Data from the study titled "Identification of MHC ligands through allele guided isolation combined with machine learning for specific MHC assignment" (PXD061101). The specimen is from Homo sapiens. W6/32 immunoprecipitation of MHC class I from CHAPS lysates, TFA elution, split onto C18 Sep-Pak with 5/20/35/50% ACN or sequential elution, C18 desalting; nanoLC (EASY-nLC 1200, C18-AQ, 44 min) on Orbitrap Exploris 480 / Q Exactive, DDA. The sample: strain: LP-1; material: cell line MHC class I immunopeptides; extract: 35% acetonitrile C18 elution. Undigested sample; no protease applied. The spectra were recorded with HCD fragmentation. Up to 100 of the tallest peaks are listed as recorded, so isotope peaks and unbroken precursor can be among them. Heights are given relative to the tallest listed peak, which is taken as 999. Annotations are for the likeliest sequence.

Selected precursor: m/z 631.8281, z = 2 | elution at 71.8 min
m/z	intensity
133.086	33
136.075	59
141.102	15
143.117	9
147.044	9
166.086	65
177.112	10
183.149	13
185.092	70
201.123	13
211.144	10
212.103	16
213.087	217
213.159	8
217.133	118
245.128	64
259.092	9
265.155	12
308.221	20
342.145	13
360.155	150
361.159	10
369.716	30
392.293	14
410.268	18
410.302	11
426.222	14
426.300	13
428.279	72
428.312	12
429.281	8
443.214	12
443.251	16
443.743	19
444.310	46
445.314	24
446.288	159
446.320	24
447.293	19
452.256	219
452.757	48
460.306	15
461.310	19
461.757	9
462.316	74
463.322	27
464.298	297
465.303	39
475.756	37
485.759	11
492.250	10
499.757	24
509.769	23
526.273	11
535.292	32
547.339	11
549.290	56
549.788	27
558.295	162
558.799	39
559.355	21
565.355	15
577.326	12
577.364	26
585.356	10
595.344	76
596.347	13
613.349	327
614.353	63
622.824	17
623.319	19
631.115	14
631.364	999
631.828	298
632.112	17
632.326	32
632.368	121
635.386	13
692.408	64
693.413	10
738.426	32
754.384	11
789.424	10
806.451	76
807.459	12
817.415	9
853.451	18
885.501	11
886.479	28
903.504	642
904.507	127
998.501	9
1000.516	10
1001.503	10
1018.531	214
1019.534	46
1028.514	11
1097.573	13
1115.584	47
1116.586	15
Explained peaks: 166.086 is y1 +F, 265.155 is y2 +V, 635.386 is y5 +TRL, 692.408 is y6 +G, 806.451 is y7 +N, 903.504 is y8 +P, 452.256 is y8^2+, 1018.531 is y9 +D, 509.769 is y9^2+, 1115.584 is y10 +P, 558.295 is y10^2+, 245.128 is b2 +FP, 360.155 is b3 +D, 443.214 is b8^2+, 998.501 is b9 +L, 499.757 is b9^2+, 1097.573 is b10 +V, 549.290 is b10^2+, 789.424 is y7-17, 885.501 is y8-18, 886.479 is y8-17, 443.251 is y8-18^2+, 443.743 is y8-17^2+, 1000.516 is y9-18, 1001.503 is y9-17, 342.145 is b3-18, 217.133 is a2, 622.824 is parent-18^2+, 623.319 is parent-17^2+, 631.828 is parent^2+, 185.092 is internal PD-28, 212.103 is internal PN, 213.087 is internal PD, 213.159 is internal LV, 526.273 is internal PNGTR, 361.159 is b3 iso1, 452.757 is y8^2+ iso1, 549.788 is b10^2+ iso1, 558.799 is y10^2+ iso1, 632.326 is parent^2+ iso1, 693.413 is y6 iso1, 807.459 is y7 iso1, 904.507 is y8 iso1, 1019.534 is y9 iso1, 1116.586 is y10 iso1
Best match: FPDPNGTRLVF [99%]
Modifications: none | Elemental formula: C59H87N15O16 | Calculated monoisotopic mass: 1261.6455 Da | Mass error: -3.1 ppm | Matched intensity: 51% | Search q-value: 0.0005 | Protein match: WD repeat-containing protein 19 (WDR19, Q8NEZ3) | Position in protein: 521-531 | Taxon: Homo sapiens | Neutral mass: 1261.642 Da